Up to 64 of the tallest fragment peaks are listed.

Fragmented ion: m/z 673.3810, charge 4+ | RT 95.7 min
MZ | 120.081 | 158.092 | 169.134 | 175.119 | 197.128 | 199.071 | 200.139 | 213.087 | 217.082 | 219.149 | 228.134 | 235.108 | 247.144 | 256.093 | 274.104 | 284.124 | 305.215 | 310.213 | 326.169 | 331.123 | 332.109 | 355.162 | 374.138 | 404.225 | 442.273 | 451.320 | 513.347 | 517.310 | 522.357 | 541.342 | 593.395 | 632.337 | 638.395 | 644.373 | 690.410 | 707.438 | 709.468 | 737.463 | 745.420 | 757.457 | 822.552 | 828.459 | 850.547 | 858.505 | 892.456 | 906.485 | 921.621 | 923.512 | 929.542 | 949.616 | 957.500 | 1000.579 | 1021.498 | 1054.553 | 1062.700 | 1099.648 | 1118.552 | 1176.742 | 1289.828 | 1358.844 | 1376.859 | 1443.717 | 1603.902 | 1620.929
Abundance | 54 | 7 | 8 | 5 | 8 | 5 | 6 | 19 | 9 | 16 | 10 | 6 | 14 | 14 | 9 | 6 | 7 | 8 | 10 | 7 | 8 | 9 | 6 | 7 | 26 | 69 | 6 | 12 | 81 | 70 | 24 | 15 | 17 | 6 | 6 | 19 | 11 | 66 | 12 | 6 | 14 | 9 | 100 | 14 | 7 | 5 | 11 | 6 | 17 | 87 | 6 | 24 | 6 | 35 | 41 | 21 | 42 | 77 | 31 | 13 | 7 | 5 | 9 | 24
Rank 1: [TMTpro]-HVPVLVLNISEDFSENAAK[TMTpro]
Match confidence: high
Lower-ranked matches: none close
Mods: a TMTpro tag on the N-terminus and a TMTpro tag on K19
Precursor mass error: +0.5 ppm
Cleavages seen: 16 of 18
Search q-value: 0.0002
Protein's organism: Rattus norvegicus
Observed mass: 2689.495 Da
Order taken from the database: E11-D12, S14-E15
Marked peaks:
120.081	F immonium
169.134	internal VP-CO
197.128	internal VP
199.071	internal SE-H2O
200.139	internal LN-CO
217.082	internal SE
228.134	internal LN
235.108	internal FS
305.215	tag ion
310.213	internal PVL
331.123	internal SEN
332.109	internal SED
442.273	b1
451.320	y1
513.347	a2
522.357	y2
541.342	b2
593.395	y3
638.395	b3
690.410	y4-NH3
707.438	y4
709.468	a4
737.463	b4
822.552	a5
850.547	b5
906.485	y6-NH3
921.621	a6
923.512	y6
949.616	b6
1062.700	b7
1176.742	b8
1289.828	b9
1358.844	b10-H2O
1376.859	b10
1603.902	b12-NH3
1620.929	b12

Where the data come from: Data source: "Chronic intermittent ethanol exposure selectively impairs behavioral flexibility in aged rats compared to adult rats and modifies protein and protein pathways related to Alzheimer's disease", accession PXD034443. Species: Rattus norvegicus. Sample details: material: hippocampus; time: young adult (8 weeks old at start); tmt mix: ethanol gavage and water gavage rats; fraction: 7. The enzyme used for digestion was trypsin. Data were collected on Q Exactive HF.